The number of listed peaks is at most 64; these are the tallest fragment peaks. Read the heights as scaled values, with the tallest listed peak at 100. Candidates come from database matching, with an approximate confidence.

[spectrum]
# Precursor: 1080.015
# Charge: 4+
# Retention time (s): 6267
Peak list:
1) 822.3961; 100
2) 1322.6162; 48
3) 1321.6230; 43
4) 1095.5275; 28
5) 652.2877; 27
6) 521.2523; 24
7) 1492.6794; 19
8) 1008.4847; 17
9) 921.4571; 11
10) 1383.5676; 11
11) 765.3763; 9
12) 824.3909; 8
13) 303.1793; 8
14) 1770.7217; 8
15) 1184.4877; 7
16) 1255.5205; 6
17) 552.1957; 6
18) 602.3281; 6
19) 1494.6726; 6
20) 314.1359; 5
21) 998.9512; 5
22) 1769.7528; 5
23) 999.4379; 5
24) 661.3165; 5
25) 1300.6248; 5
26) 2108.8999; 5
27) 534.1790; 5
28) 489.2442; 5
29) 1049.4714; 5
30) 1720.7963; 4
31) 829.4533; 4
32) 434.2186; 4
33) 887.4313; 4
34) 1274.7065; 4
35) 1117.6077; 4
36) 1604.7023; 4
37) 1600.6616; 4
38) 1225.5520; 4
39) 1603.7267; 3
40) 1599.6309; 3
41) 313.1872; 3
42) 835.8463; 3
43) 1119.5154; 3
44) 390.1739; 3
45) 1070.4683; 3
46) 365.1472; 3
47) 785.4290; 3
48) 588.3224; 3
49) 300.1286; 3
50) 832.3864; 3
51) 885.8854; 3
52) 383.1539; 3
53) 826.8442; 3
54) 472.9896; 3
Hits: {"N[Deamidated]GDYTPTRYDAQTDAVNIIFQNVVQGNPESSVGLMSMAGR": 0.80}
Precursor neutral mass: 4316.031 Da
Identified fragments: 822.40 = y8, 1322.62 = y13 13C, 1321.62 = y13, 1095.53 = y11, 652.29 = y6, 521.25 = y5, 1492.68 = y15, 1008.48 = y10, 921.46 = y9, 1383.57 = b12, 765.38 = y7, 303.18 = y3, 1184.49 = b10, 1255.52 = b11, 552.20 = b5, 314.14 = internal-PES, 998.95 = b18++, 1769.75 = b16, 661.32 = y13++, 534.18 = b5-H2O, 489.24 = internal-FQNV, 434.22 = y4, 1603.73 = y16-NH3, 1599.63 = b14, 313.19 = internal-NVV, 835.85 = b15++, 390.17 = internal-FQN, 300.13 = internal-QGN, 826.84 = b15-H2O++

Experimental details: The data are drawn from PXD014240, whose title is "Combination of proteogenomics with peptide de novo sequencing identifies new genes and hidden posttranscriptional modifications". The sample was taken from Sordaria macrospora. The sample: strain: R19027 (wild type); genotype: wild type; genome: PRJNA391581; material: mycelium; time: 7 days; medium: BMM liquid medium; method: trypsin digestion, pH 8. Enzyme used for proteolysis: trypsin.